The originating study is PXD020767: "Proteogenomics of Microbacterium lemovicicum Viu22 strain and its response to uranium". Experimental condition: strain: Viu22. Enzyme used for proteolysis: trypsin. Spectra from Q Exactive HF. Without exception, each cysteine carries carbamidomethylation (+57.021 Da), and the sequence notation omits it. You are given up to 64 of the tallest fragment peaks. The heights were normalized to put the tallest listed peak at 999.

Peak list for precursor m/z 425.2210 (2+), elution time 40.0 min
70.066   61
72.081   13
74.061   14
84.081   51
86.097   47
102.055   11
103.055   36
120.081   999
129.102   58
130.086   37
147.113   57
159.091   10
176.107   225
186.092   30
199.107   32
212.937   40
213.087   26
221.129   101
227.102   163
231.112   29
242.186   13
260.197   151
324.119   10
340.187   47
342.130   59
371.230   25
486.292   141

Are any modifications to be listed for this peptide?
None.

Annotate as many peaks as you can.
147.113 is y1 +K | 260.197 is y2 +I | 486.292 is y4 +PE | 129.102 is y1-H2O | 130.086 is y1-NH3 | 242.186 is y2-H2O | 371.230 is y3-H2O | 231.112 is b2-H2O | 221.129 is a2 | 199.107 is internal PE-CO | 213.087 is internal DP | 227.102 is internal PE | 324.119 is internal DPE-H2O | 340.187 is internal PEI | 342.130 is internal DPE | 70.066 is imm. P | 74.061 is imm. T | 84.081 is imm. K-NH3 | 86.097 is imm. L/I | 102.055 is imm. E | 120.081 is imm. F

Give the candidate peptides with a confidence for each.
FTDPEIK
Posterior probability: 99%

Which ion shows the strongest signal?
The ion imm. F gives the peak at m/z 120.081; it corresponds to the immonium ion of phenylalanine.

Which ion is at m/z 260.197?
The signal at m/z 260.197 is annotated y2: the last 2 residues (IK), charge 1+.

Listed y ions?
y1, y2 and y4.